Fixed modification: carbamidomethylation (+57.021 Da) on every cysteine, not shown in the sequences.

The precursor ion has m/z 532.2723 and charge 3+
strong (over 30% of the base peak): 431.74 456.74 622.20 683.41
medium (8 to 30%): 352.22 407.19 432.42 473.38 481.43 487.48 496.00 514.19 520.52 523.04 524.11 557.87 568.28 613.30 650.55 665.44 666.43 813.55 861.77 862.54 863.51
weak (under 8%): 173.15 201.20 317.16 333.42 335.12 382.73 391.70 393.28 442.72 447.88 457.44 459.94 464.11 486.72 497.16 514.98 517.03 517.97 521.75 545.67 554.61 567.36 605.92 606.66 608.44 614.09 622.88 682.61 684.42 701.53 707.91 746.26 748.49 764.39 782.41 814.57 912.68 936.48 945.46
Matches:
1) R(+6)GPGLYYVDSEGNR(+6): 0.99
PTMs: a heavy SILAC label on R1 and a heavy SILAC label on R14 | Calculated mass: 1593.7938 Da | Precursor mass error: +0.8 ppm | Intensity explained: 48% | Backbone bonds with an ion: 8 of 13 | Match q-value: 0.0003 | From protein: Proteasome subunit beta type-5 (Psmb5, O55234) | Position in protein: 166-179 | Observed mass: 1593.795 Da | Residues the ladder does not order: R1-P3, G4-L5, G12-R14
Fragment annotation:
352.22 y3
481.43 y4
568.28 y5
683.41 y6
782.41 y7
945.46 y8
473.38 y8++
317.16 b3
487.48 b5
650.55 b6
813.55 b7
407.19 b7++
912.68 b8
456.74 b8++
514.19 b9++
557.87 b10++
622.20 b11++
665.44 y6-H2O
684.42 y6 isotope
814.57 b7 isotope

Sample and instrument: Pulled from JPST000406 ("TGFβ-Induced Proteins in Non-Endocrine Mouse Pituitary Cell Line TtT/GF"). The sample was taken from Mus musculus. The sample: strain: TtT/GF; material: cultured cells; silac mix: vehicle (light) and TGFβ (heavy); fraction: fraction 10. The peptides come from proteins digested with trypsin. Recorded on LTQ Orbitrap. The fragment scans are low resolution (about ±0.5 m/z).